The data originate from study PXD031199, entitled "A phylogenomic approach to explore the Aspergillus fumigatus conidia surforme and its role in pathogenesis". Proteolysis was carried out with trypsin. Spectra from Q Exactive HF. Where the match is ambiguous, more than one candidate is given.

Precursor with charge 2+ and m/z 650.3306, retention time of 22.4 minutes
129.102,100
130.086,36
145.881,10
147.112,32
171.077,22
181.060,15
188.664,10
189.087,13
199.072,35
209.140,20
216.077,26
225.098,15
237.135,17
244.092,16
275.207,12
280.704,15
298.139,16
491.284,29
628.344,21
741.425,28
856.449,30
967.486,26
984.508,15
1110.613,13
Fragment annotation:
ion	m/z
y(1) +K	147.112
y(2) +K	275.207
y(4) +SE	491.284
y(5) +H	628.344
y(6) +L	741.425
y(7) +D	856.449
y(8) +Q	984.508
y(1)-H2O	129.102
y(1)-NH3	130.086
y(8)-NH3	967.486
b(2)-H2O	199.072
b(3)-H2O	298.139
a(2)	189.087
int HS	225.098
int QD	244.092
Leading candidate: ESVQDLHSEKK
Confidence in the match: 99%
Runners-up: none
Mods: none
Molecular formula: C54H90N16O21
Error: +0.0 ppm
Precursor neutral mass: 1298.647 Da